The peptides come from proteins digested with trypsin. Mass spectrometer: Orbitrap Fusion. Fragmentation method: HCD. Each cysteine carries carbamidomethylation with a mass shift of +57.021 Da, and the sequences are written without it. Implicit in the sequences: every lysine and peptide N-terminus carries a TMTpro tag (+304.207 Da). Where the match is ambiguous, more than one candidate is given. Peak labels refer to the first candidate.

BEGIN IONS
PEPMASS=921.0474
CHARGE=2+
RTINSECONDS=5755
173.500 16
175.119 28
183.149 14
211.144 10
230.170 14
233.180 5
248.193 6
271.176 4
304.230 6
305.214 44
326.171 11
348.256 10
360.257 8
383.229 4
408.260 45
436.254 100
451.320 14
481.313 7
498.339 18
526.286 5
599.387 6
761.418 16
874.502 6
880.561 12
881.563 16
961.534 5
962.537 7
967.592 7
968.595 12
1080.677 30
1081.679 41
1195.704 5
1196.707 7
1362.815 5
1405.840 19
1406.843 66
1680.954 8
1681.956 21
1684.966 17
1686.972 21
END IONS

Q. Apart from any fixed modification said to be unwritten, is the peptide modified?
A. None to report.

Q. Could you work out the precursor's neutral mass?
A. 1840.080 Da, obtained as 2 × (m/z − 1.00728).

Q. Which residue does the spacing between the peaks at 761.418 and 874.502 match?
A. The gap equals 113.084 and corresponds to leucine or isoleucine (L/I), which has a residue mass of 113.084.

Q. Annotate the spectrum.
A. 175.119 y1 | 498.339 y4 | 599.387 y5 | 880.561 y8 | 967.592 y9 | 1080.677 y10 | 1195.704 y11 | 1405.840 y13 | 436.254 b1 | 761.418 b4 | 874.502 b5 | 961.534 b6 | 271.176 y2-17 | 481.313 y4-17 | 408.260 a1 | 183.149 int(PL-28) | 211.144 int(PL) | 326.171 int(PLD) | 383.229 int(PLAT) | 526.286 int(PLDLS) | 305.214 cleaved tag

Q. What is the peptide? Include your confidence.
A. {"MPLDLSPLATPIIR": "99%"}

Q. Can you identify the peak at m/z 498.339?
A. The peak at m/z 498.339 is y4: the last 4 residues (PIIR), charge 1+.

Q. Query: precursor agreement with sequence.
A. The m/z calculates to 921.0481, so the error is -0.8 ppm.

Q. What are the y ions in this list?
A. y1, y4, y5, y8, y9, y10, y11 and y13.

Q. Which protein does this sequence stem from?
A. Cyclic AMP-dependent transcription factor ATF-2 (Atf2, Q00969), residues 89 to 102.